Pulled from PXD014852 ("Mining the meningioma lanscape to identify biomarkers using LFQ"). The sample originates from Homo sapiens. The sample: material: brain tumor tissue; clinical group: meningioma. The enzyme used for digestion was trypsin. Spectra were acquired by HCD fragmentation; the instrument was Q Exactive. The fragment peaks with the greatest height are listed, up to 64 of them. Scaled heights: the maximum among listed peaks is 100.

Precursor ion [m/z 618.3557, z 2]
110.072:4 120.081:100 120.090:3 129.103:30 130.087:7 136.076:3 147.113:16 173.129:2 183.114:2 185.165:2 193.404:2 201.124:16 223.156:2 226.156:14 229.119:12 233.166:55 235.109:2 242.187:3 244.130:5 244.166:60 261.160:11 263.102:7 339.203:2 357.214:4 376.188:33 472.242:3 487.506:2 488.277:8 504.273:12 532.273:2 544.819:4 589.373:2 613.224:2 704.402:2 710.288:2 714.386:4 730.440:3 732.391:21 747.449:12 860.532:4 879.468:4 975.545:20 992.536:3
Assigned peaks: imm F = 120.08 | y_1-H2O = 129.10 | y_1-NH3 = 130.09 | y_1 = 147.11 | int(LD-CO) = 201.12 | y_2-H2O = 226.16 | int(LD) = 229.12 | a_2 = 233.17 | int(DF-CO) = 235.11 | int(LK) = 242.19 | int(KD) = 244.13 | y_2 = 244.17 | b_2 = 261.16 | int(DF) = 263.10 | int(DLK) = 357.21 | b_3 = 376.19 | int(DLKD) = 472.24 | y_8^2 = 488.28 | y_9^2 = 544.82 | a_6 = 704.40 | b_6-H2O = 714.39 | b_6 = 732.39 | y_6 = 747.45 | y_7 = 860.53 | b_7 = 879.47 | y_8 = 975.55 | b_8 = 992.54
Best hit: FLDLKDFLPK (secure, 99%)
PTMs: none
Mass error: +0.6 ppm
Matched intensity: 91%
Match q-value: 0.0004
From protein: Talin-1 (TLN1, Q9Y490)